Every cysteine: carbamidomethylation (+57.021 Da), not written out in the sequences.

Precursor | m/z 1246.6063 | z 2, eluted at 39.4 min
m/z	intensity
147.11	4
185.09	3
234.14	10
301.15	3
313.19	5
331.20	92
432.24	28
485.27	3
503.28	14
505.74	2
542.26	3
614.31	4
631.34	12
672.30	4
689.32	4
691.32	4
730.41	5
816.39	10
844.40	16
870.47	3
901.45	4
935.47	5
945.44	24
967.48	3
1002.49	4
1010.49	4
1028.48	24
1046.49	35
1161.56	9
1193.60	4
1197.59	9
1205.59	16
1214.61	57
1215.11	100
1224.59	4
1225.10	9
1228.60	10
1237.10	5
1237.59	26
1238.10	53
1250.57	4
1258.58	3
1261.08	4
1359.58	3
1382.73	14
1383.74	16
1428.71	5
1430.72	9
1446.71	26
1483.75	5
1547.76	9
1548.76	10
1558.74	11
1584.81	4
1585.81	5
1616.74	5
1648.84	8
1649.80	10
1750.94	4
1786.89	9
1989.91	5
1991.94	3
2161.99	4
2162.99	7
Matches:
1. VANTSSFHTTPNTSLGM[Oxidation]VQATPSK [0.99]
Formula: C105H170N30O38S | Calculated mass: 2491.2013 Da | Error: -1.3 ppm | Intensity explained: 80% | Order taken from the database: V1-A2, N3-S5, S6-H8, P11-L15, G16-M17
Fragment matches: 147.11 y1, 234.14 y2, 331.20 y3, 432.24 y4, 503.28 y5, 631.34 y6, 730.41 y7, 1446.71 y14, 1547.76 y15, 1648.84 y16, 1010.49 y19 2+, 1161.56 y22 2+, 844.40 b8, 945.44 b9, 1046.49 b10, 1558.74 b15, 1989.91 b19, 2161.99 b21, 313.19 y3-H2O, 485.27 y5-H2O, 614.31 y6-NH3, 870.47 y9-CH4SO, 1382.73 y14-CH4SO, 1428.71 y14-H2O, 816.39 y16-NH3 2+, 542.26 b6-H2O, 689.32 b7-H2O, 1028.48 b10-H2O, 1214.61 prec-CH4SO 2+, 1237.59 prec-H2O 2+, 1238.10 prec-NH3 2+, 185.09 internal PS, 301.15 internal QAT, 1215.11 prec-CH4SO 2+ isotope, 1548.76 y15 isotope, 2162.99 b21 isotope

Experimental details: Species of origin: Homo sapiens. The digesting enzyme was trypsin. The spectra were recorded with HCD fragmentation.